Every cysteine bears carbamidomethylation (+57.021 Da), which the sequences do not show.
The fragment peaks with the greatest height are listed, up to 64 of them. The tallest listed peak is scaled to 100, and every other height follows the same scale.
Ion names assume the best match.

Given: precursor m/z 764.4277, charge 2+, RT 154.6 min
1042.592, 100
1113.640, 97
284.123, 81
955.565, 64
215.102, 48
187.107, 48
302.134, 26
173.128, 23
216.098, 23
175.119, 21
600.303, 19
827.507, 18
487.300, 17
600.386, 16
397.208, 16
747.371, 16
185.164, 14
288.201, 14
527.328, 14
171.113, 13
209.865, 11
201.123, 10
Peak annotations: y1 = 175.119, y2 = 288.201, y4 = 487.300, y5 = 600.386, y7 = 827.507, y9 = 955.565, y10 = 1042.592, y11 = 1113.640, b2 = 215.102, b3 = 302.134, b3-H2O = 284.123, b4-H2O = 397.208, a2 = 187.107, internal SI-CO = 173.128, internal SI = 201.123, internal ASG = 216.098
Sequence: DVSIASGAQVIQALR [almost certain]
Modified residues: none | Elemental formula: C65H114N20O22 | Precursor mass error: -0.5 ppm | Cleavages seen: 10 of 14 | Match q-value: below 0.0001 | Protein match: D-alanine--D-alanine ligase A (ddlA, Q9HWI0) | Protein positions: 20-34 | Observed mass: 1526.841 Da | Order not fixed by the main ion series: D1-V2, G7-A8, Q9-V10, Q12-A13

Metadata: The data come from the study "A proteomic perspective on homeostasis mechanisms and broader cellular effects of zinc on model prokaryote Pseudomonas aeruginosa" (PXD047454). The material is from Pseudomonas aeruginosa PAO1. Sample details: material: cells; medium: M9 minimal medium; time: 16 h (mid-log phase). The sample was digested using trypsin. Run on Q Exactive.